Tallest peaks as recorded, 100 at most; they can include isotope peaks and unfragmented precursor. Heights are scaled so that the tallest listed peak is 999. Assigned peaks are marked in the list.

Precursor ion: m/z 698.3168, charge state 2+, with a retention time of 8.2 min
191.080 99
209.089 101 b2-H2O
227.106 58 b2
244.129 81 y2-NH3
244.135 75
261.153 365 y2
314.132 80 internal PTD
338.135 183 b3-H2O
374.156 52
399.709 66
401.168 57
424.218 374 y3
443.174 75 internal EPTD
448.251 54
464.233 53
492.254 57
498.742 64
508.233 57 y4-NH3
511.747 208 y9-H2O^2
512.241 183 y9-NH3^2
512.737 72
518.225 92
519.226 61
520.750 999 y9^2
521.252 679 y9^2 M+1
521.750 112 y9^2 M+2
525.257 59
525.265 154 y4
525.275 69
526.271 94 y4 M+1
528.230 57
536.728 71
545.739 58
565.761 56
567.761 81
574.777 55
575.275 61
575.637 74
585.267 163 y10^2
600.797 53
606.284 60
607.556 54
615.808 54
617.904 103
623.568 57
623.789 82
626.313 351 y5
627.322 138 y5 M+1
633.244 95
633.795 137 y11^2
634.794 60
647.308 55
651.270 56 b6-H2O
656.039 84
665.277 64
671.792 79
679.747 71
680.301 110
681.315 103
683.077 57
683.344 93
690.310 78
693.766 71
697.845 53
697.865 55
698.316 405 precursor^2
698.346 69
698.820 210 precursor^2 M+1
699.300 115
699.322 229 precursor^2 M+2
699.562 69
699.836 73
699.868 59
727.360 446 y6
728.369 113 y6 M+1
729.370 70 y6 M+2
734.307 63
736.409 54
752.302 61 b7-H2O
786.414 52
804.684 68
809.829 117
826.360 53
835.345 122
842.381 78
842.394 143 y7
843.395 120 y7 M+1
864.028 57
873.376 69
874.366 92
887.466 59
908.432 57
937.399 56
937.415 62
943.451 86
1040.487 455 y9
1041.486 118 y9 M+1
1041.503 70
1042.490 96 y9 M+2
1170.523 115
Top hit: EPEPTDTTTYKN
Confidence: 99%
Mods: none; Formula: C59H90N14O25; Precursor error: -0.8 ppm; Cleavages seen: 9 of 11; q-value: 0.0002; Measured neutral mass: 1394.619 Da

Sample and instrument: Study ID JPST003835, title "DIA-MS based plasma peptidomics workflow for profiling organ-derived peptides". Species: Mus musculus. The peptides were not produced by a protease digestion step. Instrument for these spectra: timsTOF HT.